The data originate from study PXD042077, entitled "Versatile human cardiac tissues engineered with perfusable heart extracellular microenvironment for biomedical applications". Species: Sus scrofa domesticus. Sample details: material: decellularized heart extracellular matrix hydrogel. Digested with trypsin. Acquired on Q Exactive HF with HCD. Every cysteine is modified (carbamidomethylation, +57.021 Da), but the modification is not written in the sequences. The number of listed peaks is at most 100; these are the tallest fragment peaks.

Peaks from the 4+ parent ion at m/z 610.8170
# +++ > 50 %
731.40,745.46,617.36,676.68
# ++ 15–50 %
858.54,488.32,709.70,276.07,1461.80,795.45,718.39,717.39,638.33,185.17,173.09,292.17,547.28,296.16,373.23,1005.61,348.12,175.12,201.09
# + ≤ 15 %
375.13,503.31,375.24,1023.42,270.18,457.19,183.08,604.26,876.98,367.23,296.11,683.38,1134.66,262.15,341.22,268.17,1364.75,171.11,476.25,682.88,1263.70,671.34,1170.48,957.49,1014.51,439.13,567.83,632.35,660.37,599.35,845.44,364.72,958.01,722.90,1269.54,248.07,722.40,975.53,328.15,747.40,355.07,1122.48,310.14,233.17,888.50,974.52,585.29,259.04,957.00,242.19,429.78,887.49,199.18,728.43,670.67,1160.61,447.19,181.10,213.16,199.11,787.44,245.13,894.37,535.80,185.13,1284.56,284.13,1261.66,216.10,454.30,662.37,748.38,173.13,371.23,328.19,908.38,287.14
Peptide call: EALVDCYKPTEEFIKELLSR (prob. 0.99)
Molecular formula: C109H174N26O35S
Monoisotopic mass: 2439.2356 Da
Mass error: +1.4 ppm
Matched intensity: 75%
Cleavages seen: 18 of 19
Protein's organism: Sus scrofa
Observed mass: 2439.239 Da
Residues whose order the peaks leave open: E1-A2
Assigned peaks:
y1	175.12
y2	262.15
y3	375.24
y4	488.32
y5	617.36
y6	745.46
y6^2+	373.23
y7	858.54
y7^2+	429.78
y8	1005.61
y8^2+	503.31
y9	1134.66
y9^2+	567.83
y10	1263.70
y10^2+	632.35
y11	1364.75
y11^2+	682.88
y12	1461.80
y12^2+	731.40
y13^2+	795.45
y14^2+	876.98
y15^2+	957.00
y15^3+	638.33
y16^2+	1014.51
y16^3+	676.68
y17^3+	709.70
y18^3+	747.40
b2	201.09
y2-NH3	245.13
y5-H2O	599.35
y6-NH3	728.43
y6-NH3^2+	364.72
y12-H2O^2+	722.40
y12-NH3^2+	722.90
b2-H2O	183.08
b3-H2O	296.16
a2	173.09
int(PT-CO)	171.11
int(PT-H2O)	181.10
int(AL)	185.13
int(LV-CO)	185.17
int(PT)	199.11
int(LV)	213.16
int(IK)	242.19
int(DC-CO)	248.07
int(DC)	276.07
int(YK)	292.17
int(PTE-H2O)	310.14
int(PTE)	328.15
int(LVD)	328.19
int(IKE)	371.23
int(VDC)	375.13
int(DCY)	439.13
int(PTEE)	457.19
int(PTEEF)	604.26
y11^2+ isotope	683.38
y15^2+ isotope	957.49